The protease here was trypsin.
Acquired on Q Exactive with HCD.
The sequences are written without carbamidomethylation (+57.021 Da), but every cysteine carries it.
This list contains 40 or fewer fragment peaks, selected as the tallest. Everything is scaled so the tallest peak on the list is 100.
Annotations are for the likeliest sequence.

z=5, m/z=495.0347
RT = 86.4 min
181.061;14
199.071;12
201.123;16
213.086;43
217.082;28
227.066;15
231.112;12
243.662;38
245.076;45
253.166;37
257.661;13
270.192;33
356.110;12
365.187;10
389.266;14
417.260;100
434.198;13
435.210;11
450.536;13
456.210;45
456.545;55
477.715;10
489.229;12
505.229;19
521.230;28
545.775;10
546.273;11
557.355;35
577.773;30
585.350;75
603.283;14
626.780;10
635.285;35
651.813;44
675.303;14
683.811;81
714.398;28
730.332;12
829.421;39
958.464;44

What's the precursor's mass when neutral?
It is 2470.137 Da, since (m/z − 1.00728) × 5 gives that value.

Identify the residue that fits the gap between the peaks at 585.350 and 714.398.
With a residue mass of 129.043, glutamate (E) matches the gap of 129.048.

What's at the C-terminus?
It is lysine (K).

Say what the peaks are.
y3 +M[Oxidation]AK = 365.187; y6 +NNH = 730.332; y7^2+ +H = 434.198; y8^2+ +S = 477.715; y9^2+ +S = 521.230; y10^2+ +L = 577.773; y11^2+ +D = 635.285; y12^2+ +P = 683.811; y12^3+ = 456.210; y13^3+ +F = 505.229; b2 +LR = 270.192; b3 +F = 417.260; b4^2+ +P = 257.661; b5 +A = 585.350; b6 +E = 714.398; b7 +D = 829.421; b8 +E = 958.464; y2-NH3 = 201.123; y9-CH4SO^2+ = 489.229; y10-CH4SO^2+ = 545.775; y11-CH4SO^2+ = 603.283; y11-NH3^2+ = 626.780; y12-CH4SO^2+ = 651.813; y12-NH3^2+ = 675.303; b2-NH3 = 253.166; a3 = 389.266; a5 = 557.355; PD internal = 213.086; ED-CO internal = 217.082; ED-H2O internal = 227.066; ED internal = 245.076; y12^3+ isotope = 456.545; y10-CH4SO^2+ isotope = 546.273

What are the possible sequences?
#1 LRFPAEDEFPDLSSHNNHM[Oxidation]AK [99%]

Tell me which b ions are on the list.
b2, b3, b4, b5, b6, b7 and b8.

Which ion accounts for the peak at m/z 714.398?
The ion at m/z 714.398 is b6, corresponding to the first 6 residues (LRFPAE), charge 1+.

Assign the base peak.
m/z 417.260 represents b3, namely the first 3 residues (LRF), charge 1+.

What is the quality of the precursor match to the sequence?
By calculation the m/z is 495.0340, which means an error of +1.4 ppm.